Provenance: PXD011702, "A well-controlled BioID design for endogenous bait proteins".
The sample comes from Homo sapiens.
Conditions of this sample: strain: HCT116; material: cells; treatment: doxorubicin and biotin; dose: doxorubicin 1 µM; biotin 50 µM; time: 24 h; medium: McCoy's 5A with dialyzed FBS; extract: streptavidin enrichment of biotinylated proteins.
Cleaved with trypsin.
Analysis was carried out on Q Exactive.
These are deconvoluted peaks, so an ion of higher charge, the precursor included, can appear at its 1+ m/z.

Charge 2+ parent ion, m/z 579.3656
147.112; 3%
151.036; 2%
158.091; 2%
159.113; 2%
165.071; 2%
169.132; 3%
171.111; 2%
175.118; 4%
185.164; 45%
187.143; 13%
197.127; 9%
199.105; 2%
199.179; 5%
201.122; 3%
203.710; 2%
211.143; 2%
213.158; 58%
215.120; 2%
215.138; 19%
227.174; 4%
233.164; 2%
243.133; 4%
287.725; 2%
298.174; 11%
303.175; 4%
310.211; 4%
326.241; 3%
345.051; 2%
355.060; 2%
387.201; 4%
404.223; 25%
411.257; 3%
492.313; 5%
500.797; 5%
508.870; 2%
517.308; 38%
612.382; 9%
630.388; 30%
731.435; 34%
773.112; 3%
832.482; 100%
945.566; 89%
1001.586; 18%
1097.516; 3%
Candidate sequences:
1) VLITTLITAGR: 99%
Modified residues: none
Formula: C52H96N14O15
Mass error: -1.1 ppm
Explained intensity: 84%
Protein match: Helicase MOV-10 (MOV10, Q9HCE1)
Protein's organism: Homo sapiens
Residues the ladder does not order: V1-L2, A9-G10
Fragment ions: [(832.482, "y8"), (945.566, "y9"), (213.158, "b2"), (185.164, "a2"), (517.308, "y5"), (731.435, "y7"), (630.388, "y6"), (404.223, "y4"), (215.138, "IT internal"), (187.143, "IT-CO internal"), (612.382, "y6-H2O"), (197.127, "IT-H2O internal"), (199.179, "LI-CO internal"), (227.174, "LI internal"), (303.175, "y3"), (175.118, "y1"), (326.241, "b3"), (158.091, "y1-NH3")]